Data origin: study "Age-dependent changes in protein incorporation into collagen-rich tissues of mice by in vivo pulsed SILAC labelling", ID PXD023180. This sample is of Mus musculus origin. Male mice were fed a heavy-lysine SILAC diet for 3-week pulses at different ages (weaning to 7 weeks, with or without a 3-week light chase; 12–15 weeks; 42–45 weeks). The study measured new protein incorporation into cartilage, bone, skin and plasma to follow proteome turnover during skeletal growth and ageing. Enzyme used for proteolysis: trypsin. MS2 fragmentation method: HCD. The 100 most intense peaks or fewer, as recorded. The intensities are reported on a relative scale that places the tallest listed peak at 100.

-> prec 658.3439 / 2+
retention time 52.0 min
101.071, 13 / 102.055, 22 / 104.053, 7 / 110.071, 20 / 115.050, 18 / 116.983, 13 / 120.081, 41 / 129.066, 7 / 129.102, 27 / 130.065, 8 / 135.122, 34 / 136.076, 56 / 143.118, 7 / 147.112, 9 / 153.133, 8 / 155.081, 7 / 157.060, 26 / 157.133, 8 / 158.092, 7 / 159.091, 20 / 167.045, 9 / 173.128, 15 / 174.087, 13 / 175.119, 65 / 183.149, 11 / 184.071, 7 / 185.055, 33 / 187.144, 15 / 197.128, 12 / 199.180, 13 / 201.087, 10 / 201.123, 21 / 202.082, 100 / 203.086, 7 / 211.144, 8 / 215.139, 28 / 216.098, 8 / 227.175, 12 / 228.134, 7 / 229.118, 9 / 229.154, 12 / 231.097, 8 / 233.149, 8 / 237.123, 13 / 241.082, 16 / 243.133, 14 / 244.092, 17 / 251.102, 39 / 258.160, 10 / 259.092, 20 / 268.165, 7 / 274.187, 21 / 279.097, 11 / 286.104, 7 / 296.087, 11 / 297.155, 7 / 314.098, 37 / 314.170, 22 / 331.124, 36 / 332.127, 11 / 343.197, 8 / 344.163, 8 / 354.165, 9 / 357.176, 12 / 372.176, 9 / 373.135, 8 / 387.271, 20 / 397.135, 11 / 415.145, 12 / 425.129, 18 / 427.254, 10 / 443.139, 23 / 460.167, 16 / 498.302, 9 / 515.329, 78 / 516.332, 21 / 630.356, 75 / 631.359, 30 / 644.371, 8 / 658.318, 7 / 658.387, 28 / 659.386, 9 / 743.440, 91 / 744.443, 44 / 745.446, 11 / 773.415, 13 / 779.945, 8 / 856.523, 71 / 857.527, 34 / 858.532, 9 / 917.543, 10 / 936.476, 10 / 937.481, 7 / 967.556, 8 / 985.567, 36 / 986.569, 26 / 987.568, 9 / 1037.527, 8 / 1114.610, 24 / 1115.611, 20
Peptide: SNEELLDQLVR
Confidence in the match: near certain, 99%
PTMs: none; Formula: C55H94N16O21; Theoretical neutral mass: 1314.6779 Da; Backbone bonds with an ion: 9 of 10; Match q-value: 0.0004; Organism: Mus musculus; Cleavage: one end was not made by the enzyme; Order not fixed by the main ion series: S1-N2
Matched peaks:
| m/z | ion |
|---|---|
| 101.071 | imm Q |
| 102.055 | imm E |
| 158.092 | y1-NH3 |
| 174.087 | a2 |
| 175.119 | y1 |
| 184.071 | b2-H2O |
| 185.055 | b2-NH3 |
| 199.180 | int. LL-CO |
| 201.123 | int. LD-CO |
| 202.082 | b2 |
| 203.086 | b2 13C |
| 215.139 | int. EL-CO |
| 216.098 | int. NE-CO |
| 227.175 | int. LL |
| 229.118 | int. LD |
| 231.097 | int. EE-CO |
| 241.082 | int. EE-H2O |
| 243.133 | int. EL |
| 244.092 | int. NE |
| 259.092 | int. EE |
| 274.187 | y2 |
| 314.098 | b3-NH3 |
| 331.124 | b3 |
| 332.127 | b3 13C |
| 354.165 | int. EEL-H2O |
| 357.176 | int. LDQ |
| 372.176 | int. EEL |
| 373.135 | int. NEE |
| 387.271 | y3 |
| 443.139 | b4-NH3 |
| 460.167 | b4 |
| 498.302 | y4-NH3 |
| 515.329 | y4 |
| 516.332 | y4 13C |
| 630.356 | y5 |
| 631.359 | y5 13C |
| 743.440 | y6 |
| 744.443 | y6 13C |
| 745.446 | y6 13C2 |
| 856.523 | y7 |
| 857.527 | y7 13C |
| 858.532 | y7 13C2 |
| 967.556 | y8-H2O |
| 985.567 | y8 |
| 986.569 | y8 13C |
| 987.568 | y8 13C2 |
| 1114.610 | y9 |
| 1115.611 | y9 13C |